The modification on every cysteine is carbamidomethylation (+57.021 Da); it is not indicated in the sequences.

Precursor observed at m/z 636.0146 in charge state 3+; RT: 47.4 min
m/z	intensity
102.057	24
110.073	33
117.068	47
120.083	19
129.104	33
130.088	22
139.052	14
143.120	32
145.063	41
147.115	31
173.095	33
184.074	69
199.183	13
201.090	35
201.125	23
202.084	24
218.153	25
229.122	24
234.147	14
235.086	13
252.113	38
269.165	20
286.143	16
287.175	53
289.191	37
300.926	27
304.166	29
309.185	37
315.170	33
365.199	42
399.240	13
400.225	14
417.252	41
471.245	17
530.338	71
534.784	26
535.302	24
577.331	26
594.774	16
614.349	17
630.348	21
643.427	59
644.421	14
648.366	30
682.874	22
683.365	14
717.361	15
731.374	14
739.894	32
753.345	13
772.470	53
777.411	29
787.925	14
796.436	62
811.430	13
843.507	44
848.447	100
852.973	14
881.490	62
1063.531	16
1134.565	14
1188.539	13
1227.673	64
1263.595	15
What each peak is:
147.115 → y1 +K
218.153 → y2 +A
289.191 → y3 +A
417.252 → y4 +Q
530.338 → y5 +I
643.427 → y6 +I
772.470 → y7 +E
843.507 → y8 +A
1227.673 → y12
614.349 → y12++
682.874 → y13++ +H
739.894 → y14++ +N
796.436 → y15++ +I
852.973 → y16++ +L
881.490 → y17++ +G
145.063 → b2 +GS
202.084 → b3 +G
315.170 → b4 +L
1063.531 → b11
1134.565 → b12 +A
1263.595 → b13 +E
129.104 → y1-H2O
130.088 → y1-NH3
201.125 → y2-NH3
399.240 → y4-H2O
400.225 → y4-NH3
731.374 → y14-NH3++
787.925 → y15-NH3++
184.074 → b3-H2O
117.068 → a2
287.175 → a4
630.348 → p-NH3+++
173.095 → int. TA
201.090 → int. AE
252.113 → int. NH
365.199 → int. INH
102.057 → imm. E
110.073 → imm. H
Peptide candidates:
  GSGLINHPDTAAEIIQAAK (prob. 0.99)
Molecular formula: C82H136N24O28 | Matched intensity: 68% | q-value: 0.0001 | Source protein: tRNA-dihydrouridine synthase (dusC, A0A1D2KS62) | Precursor neutral mass: 1905.022 Da

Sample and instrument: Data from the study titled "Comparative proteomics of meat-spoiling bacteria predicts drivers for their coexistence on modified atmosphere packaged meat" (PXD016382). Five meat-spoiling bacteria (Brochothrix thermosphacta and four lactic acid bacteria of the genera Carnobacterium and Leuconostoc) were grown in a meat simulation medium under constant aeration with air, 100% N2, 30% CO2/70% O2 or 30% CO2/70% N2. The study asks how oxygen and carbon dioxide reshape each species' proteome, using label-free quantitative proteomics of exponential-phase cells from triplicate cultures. The sample: material: bacterial cells; medium: meat simulation medium; time: exponential growth phase. Digest: trypsin. Run on Q Exactive HF-X, fragmented with HCD.